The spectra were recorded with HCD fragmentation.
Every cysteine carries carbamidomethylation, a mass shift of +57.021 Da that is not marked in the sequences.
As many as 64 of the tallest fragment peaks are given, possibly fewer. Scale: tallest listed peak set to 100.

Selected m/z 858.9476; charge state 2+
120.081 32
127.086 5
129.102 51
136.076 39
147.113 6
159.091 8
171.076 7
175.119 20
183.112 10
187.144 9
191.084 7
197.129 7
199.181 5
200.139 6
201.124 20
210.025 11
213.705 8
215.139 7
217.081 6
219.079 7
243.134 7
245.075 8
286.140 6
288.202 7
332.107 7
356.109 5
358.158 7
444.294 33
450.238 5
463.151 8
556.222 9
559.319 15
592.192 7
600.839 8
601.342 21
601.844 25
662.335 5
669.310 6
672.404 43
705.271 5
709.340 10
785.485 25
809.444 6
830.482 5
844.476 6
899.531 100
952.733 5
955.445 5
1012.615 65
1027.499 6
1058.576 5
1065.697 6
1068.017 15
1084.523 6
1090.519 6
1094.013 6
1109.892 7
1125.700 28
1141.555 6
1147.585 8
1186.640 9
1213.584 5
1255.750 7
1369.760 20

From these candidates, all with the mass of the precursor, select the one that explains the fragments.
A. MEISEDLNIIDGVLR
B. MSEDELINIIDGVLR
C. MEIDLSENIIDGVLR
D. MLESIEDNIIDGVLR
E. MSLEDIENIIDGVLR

Option B, MSEDELINIIDGVLR. b and y ions with a match: 9 for A, 14 for B, 7 for C, 7 for D and 8 for E.

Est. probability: 0.99
Ion assignments:
- 175.12: y1
- 191.08: a2
- 215.14: internal EL-CO
- 217.08: internal SE
- 219.08: b2
- 243.13: internal EL
- 245.08: internal ED
- 286.14: internal IDG
- 288.20: y2
- 332.11: internal SED
- 358.16: internal DEL
- 444.29: y4
- 463.15: b4
- 559.32: y5
- 592.19: b5
- 672.40: y6
- 705.27: b6
- 785.49: y7
- 899.53: y8
- 1012.62: y9
- 1125.70: y10
- 1369.76: y12